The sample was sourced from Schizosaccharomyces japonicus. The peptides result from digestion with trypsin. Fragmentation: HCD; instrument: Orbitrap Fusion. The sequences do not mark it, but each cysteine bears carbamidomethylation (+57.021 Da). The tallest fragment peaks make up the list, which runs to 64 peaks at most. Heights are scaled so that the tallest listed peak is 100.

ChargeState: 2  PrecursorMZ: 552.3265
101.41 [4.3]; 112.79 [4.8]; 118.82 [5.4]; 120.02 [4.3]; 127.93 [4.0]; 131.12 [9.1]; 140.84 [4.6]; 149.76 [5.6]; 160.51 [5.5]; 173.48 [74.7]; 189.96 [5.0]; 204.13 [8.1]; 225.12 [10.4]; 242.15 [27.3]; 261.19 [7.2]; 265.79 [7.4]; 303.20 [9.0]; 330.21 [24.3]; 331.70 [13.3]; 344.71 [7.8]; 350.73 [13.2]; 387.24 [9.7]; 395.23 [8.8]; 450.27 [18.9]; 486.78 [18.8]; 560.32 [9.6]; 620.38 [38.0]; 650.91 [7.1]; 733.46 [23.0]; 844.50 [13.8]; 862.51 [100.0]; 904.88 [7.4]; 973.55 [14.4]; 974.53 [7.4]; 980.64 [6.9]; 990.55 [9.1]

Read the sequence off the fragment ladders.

Neutral mass 1102.638 Da (precursor m/z 552.3265, 2+).

With water plus a proton (19.018) as the starting point, the y ladder from the C-terminus reads:
y2 204.13: +185.11 = a gap (could be G + K, in either order)
y3 303.20: +99.07 = V
y4 450.27: +147.07 = F
y6 620.38: +170.11 = a gap (could be A + V, or G + L/I, in either order)
y7 733.46: +113.08 = L/I
y8 862.51: +129.05 = E
y9 990.55: +128.04 = Q
What is left from the last y ion to MH+: 113.10 = L/I

Combined: LQEL(170.11 Da)FV(185.11 Da). These steps give only the mass of each gap. L is written for L/I.

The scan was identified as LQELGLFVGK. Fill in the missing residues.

170.11 Da is GL, whose residues add up to 170.106.
185.11 Da is GK, whose residues add up to 185.116.
Whole peptide: calculated 1102.639 Da, measured 1102.638.

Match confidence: 0.99
Peak annotations: y_8 at 862.51, y_6 at 620.38, b_2 at 242.15, y_7 at 733.46, y_4 at 450.27, y_9-H2O^2 at 486.78, y_9-NH3 at 973.55, y_8-H2O at 844.50, b_2-NH3 at 225.12, y_9 at 990.55, y_3 at 303.20, y_2 at 204.13